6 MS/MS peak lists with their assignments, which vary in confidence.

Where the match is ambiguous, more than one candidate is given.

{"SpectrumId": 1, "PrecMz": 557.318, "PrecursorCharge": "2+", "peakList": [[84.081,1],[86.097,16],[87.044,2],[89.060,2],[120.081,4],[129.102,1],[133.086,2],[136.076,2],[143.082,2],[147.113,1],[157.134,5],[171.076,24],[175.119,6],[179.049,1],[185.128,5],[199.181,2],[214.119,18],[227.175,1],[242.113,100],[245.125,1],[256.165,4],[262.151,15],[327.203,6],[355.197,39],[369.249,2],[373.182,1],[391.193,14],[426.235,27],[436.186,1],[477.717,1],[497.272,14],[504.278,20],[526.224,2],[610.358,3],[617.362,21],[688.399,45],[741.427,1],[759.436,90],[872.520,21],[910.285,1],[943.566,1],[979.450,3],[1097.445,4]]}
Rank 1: [Formyl]-AAAIAAILESR
Conf.: 90%
Mods: formylation on the N-terminus
Molecular formula: C48H84N14O16
Matched intensity: 95%
Measured neutral mass: 1112.621 Da
Fragment matches:
mz,ion
86.097,imm. L/I
143.082,a(2)
157.134,internal-AI-CO
171.076,b(2)
175.119,y(1)
185.128,internal-AI
199.181,internal-IL-CO
214.119,a(3)
227.175,internal-IL
242.113,b(3)
245.125,y(2)-NH3
256.165,internal-AAI
262.151,y(2)
327.203,a(4)
355.197,b(4)
369.249,internal-IAAI
373.182,y(3)-H2O
391.193,y(3)
426.235,b(5)
497.272,b(6)
504.278,y(4)
610.358,b(7)
617.362,y(5)
688.399,y(6)
741.427,y(7)-H2O
759.436,y(7)
872.520,y(8)
943.566,y(9)

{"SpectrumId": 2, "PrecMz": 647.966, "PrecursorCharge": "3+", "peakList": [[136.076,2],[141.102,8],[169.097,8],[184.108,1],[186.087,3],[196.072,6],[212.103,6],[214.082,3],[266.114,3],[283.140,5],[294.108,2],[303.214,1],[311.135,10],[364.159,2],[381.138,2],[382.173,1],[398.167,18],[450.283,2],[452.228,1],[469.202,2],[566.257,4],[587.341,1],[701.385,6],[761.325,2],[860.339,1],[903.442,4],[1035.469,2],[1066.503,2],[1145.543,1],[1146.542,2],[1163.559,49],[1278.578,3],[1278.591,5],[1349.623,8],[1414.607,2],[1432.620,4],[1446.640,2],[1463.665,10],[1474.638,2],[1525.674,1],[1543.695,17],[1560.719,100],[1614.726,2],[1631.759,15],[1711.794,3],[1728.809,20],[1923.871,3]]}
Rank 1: [Formyl]-NAPAPNADPYSDNHFRK
Conf.: 85%
Mods: formylation on the N-terminus
Molecular formula: C84H120N26O28
Matched intensity: 93%
Measured neutral mass: 1940.876 Da
Fragment matches:
mz,ion
136.076,imm. Y
141.102,internal-AP-CO
169.097,internal-AP
184.108,internal-PN-CO
186.087,a(2)
196.072,b(2)-H2O
212.103,internal-PN
214.082,b(2)
283.140,a(3)
294.108,b(3)-NH3
303.214,y(2)
311.135,b(3)
364.159,b(4)-H2O
382.173,b(4)
398.167,internal-PNAD
450.283,y(3)
452.228,y(7) 2+
566.257,internal-PAPNAD
587.341,y(4)
701.385,y(5)
761.325,b(8)-H2O
903.442,y(7)
1066.503,y(8)
1145.543,y(9)-H2O
1146.542,y(9)-NH3
1163.559,y(9)
1278.591,y(10)
1349.623,y(11)
1446.640,y(12)-NH3
1463.665,y(12)
1543.695,y(13)-NH3
1560.719,y(13)
1614.726,y(14)-NH3
1631.759,y(14)
1711.794,y(15)-NH3
1728.809,y(15)

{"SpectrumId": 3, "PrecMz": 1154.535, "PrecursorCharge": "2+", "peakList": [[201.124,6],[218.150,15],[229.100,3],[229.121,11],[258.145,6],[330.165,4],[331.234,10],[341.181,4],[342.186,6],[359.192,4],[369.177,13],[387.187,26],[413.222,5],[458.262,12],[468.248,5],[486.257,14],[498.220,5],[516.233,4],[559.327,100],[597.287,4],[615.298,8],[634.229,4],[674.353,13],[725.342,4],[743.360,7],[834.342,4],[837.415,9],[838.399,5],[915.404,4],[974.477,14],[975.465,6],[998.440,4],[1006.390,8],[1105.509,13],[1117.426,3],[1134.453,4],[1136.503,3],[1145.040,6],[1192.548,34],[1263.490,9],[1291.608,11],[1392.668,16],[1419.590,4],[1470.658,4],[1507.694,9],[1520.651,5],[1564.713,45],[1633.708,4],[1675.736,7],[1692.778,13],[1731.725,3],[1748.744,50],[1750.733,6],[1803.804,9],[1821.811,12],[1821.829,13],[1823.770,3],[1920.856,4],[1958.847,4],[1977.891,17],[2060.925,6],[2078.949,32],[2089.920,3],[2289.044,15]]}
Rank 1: VETGVEQGDTVSMHYDPMIAK at M+1
Conf.: 99%
Mods: none
Molecular formula: C98H155N25O35S2
Matched intensity: 84%
Measured neutral mass: 2307.055 Da (M+1 peak)
Fragment matches:
mz,ion
201.124,a(2)
218.150,y(2)
229.100,internal-PM
229.121,b(2)
258.145,internal-TGV
330.165,b(3)
331.234,y(3)
342.186,internal-PMI
359.192,a(4)
369.177,b(4)-H2O
387.187,b(4)
413.222,internal-PMIA
458.262,a(5)
468.248,b(5)-H2O
486.257,b(5)
559.327,y(5)
597.287,b(6)-H2O
615.298,b(6)
674.353,y(6)
725.342,b(7)-H2O
743.360,b(7)
837.415,y(7)
915.404,b(9)
974.477,y(8)
998.440,b(10)-H2O
1105.509,y(9)
1145.040,precursor-H2O 2+
1192.548,y(10)
1291.608,y(11)
1392.668,y(12)
1470.658,b(14)
1507.694,y(13)
1564.713,y(14)
1633.708,b(15)
1675.736,y(15)-NH3
1692.778,y(15)
1731.725,b(16)-NH3
1748.744,b(16)
1803.804,y(16)-H2O
1821.811,y(16)
1977.891,y(18)
2060.925,y(19)-H2O
2078.949,y(19)
2089.920,b(19)

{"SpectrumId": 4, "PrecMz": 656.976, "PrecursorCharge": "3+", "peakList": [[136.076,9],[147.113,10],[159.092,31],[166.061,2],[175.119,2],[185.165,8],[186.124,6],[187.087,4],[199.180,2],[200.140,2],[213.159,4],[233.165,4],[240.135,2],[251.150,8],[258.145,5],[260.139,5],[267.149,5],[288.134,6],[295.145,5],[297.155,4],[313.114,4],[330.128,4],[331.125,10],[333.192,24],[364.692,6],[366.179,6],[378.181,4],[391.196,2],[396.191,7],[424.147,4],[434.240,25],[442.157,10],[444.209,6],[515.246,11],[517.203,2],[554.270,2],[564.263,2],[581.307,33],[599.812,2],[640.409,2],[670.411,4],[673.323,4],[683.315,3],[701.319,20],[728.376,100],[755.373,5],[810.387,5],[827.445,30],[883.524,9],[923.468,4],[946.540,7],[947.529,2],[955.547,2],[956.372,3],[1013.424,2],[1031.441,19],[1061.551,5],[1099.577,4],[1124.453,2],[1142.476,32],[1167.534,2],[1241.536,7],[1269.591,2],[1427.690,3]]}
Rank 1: GKEEAWTD[Dehydrated]DQVFFTWK
Conf.: 45%
Alternatives: GKEEAWTDD[Dehydrated]QVFFTWK (40%)
Too few site-determining ions to place the modification firmly.
Measured neutral mass: 1967.906 Da
Fragment matches, assuming the first:
mz,ion
147.113,y(1)
159.092,imm. W
186.124,b(2)
240.135,internal-KE-H2O
258.145,internal-KE
260.139,internal-WT-CO
267.149,internal-FF-CO
288.134,internal-WT
295.145,internal-FF
297.155,b(3)-H2O
330.128,internal-EEA
333.192,y(2)
364.692,y(5) 2+
378.181,internal-FFT-H2O
396.191,internal-FFT
434.240,y(3)
442.157,internal-TD[Dehydrated]DQ
444.209,b(4)
515.246,b(5)
581.307,y(4)
683.315,b(6)-H2O
701.319,b(6)
728.376,y(5)
827.445,y(6)
1124.453,b(10)-H2O
1142.476,b(10)
1241.536,b(11)

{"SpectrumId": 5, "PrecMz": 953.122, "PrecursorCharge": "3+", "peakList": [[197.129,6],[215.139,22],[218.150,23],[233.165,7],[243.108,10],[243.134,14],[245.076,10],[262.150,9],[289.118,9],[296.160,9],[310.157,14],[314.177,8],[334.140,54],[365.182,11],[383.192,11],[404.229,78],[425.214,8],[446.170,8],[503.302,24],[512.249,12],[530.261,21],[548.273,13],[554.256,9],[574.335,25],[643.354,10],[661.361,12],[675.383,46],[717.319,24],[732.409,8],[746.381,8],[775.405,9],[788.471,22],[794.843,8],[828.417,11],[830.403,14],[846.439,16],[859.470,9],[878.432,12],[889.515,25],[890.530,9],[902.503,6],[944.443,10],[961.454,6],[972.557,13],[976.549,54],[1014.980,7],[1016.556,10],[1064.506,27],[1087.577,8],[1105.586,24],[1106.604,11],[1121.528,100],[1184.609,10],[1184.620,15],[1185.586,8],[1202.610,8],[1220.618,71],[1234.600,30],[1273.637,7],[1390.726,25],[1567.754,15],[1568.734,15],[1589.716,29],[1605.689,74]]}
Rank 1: EIASFLNADNGSSC[Carbamidomethyl]GLDESTLTAVWAK at M+1
Conf.: 80%
Alternatives: EIASFLNADN[Deamidated]GSSC[Carbamidomethyl]GLDESTLTAVWAK (15%)
Either deamidation, or the instrument picked a heavier isotope.
Measured neutral mass: 2856.344 Da (M+1 peak)
Fragment matches, assuming the first:
mz,ion
215.139,a(2)
218.150,y(2)
243.134,b(2)
245.076,internal-DE
296.160,b(3)-H2O
314.177,b(3)
383.192,b(4)-H2O
404.229,y(3)
446.170,internal-C[Carbamidomethyl]GLD
503.302,y(4)
530.261,b(5)-H2O
548.273,b(5)
574.335,y(5)
643.354,b(6)-H2O
661.361,b(6)
675.383,y(6)
775.405,b(7)
788.471,y(7)
828.417,b(8)-H2O
846.439,b(8)
889.515,y(8)
944.443,b(9)-NH3
961.454,b(9)
976.549,y(9)
1087.577,y(10)-H2O
1105.586,y(10)
1202.610,y(11)-H2O
1220.618,y(11)
1390.726,y(13)

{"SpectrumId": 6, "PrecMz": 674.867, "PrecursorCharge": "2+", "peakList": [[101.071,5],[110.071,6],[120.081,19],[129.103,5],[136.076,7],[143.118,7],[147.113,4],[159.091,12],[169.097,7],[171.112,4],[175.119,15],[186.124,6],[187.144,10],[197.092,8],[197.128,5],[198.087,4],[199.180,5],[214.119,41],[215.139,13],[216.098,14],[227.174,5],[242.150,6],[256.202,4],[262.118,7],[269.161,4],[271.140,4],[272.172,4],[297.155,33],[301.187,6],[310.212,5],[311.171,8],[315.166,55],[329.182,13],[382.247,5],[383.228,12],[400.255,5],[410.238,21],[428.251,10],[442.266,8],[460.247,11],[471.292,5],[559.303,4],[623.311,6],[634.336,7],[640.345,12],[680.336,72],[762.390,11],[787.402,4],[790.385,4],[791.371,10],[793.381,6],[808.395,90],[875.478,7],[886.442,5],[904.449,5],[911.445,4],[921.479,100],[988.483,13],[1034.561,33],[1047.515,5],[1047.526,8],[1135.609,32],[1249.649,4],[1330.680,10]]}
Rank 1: VNTLLQGYS[Formyl]GIR
Conf.: 85%
Mods: formylation on S9
Molecular formula: C59H97N17O19
Matched intensity: 77%
Measured neutral mass: 1347.719 Da
Fragment matches:
mz,ion
101.071,imm. Q
136.076,imm. Y
143.118,internal-GI-CO
171.112,internal-GI
175.119,y(1)
186.124,a(2)
187.144,internal-TL-CO
197.092,b(2)-NH3
197.128,internal-TL-H2O
198.087,internal-NT-H2O
199.180,internal-LL-CO
214.119,b(2)
215.139,internal-TL
216.098,internal-NT
227.174,internal-LL
242.150,internal-LQ
297.155,b(3)-H2O
311.171,internal-NTL-H2O
315.166,b(3)
329.182,internal-NTL
400.255,a(4)
410.238,b(4)-H2O
428.251,b(4)
442.266,internal-NTLL
460.247,y(4)
559.303,y(10)-H2O 2+
623.311,y(5)
680.336,y(6)
790.385,y(7)-H2O
791.371,y(7)-NH3
808.395,y(7)
904.449,y(8)-NH3
921.479,y(8)
1034.561,y(9)
1135.609,y(10)
1249.649,y(11)

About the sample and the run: Sample source (organism): Arabidopsis thaliana. Proximity labeling (TurboID) was used to identify proteins near the glutaredoxin-like protein ROXY9/CEPD in Arabidopsis roots, to understand how CEPDs activate nitrogen starvation response genes through TGA1/TGA4 transcription factors. Roots from UBQ10:HA2-TurboID-ROXY9 lines (cepd quadruple mutant background) and a UBQ10:HA2-TurboID control line, grown under full-nutrition or full-to-low nitrogen transfer regimes, were biotin-labeled in 4 independent experiments. Protease for the digest: trypsin. Spectra from Q Exactive HF. These are deconvoluted peaks, so an ion of higher charge, the precursor included, can appear at its 1+ m/z.